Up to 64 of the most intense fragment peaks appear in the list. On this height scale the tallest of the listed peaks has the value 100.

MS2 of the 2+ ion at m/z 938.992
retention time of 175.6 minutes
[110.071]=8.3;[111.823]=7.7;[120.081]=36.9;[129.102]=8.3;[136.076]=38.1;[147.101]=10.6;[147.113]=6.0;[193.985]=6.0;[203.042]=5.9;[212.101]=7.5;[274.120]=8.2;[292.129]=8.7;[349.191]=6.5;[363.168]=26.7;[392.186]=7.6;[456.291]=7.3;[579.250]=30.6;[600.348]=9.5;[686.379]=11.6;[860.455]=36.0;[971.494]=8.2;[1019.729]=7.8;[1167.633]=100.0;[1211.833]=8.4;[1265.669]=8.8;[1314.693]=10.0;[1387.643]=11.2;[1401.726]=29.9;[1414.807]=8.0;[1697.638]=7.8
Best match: GSFALSFPVESDIAPIAR
Reliability: 0.90
Other possibilities: none found
Modified residues: none
Chemical formula: C86H133N21O26
Monoisotopic mass: 1875.9731 Da
Share of listed intensity explained: 47%
Bonds covered: 6 of 17
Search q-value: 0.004
Source protein: PZP alpha-2-macroglobulin like (LOC100430319, A0A1D5QF45)
Protein positions: 518-535
Species: Macaca mulatta
Neutral mass: 1875.969 Da
Order not shown by the fragments: G1-F3, P8-A14, P15-R18
Identified fragments:
120.081: immonium F
274.120: b3-H2O
292.129: b3
363.168: b4
456.291: y4
1167.633: y11
1314.693: y12
1401.726: y13

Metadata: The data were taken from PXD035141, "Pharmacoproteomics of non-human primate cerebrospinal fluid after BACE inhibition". Sample origin: Macaca mulatta. The enzyme used for digestion was trypsin. Fragmentation was carried out by HCD, with Q Exactive as the instrument.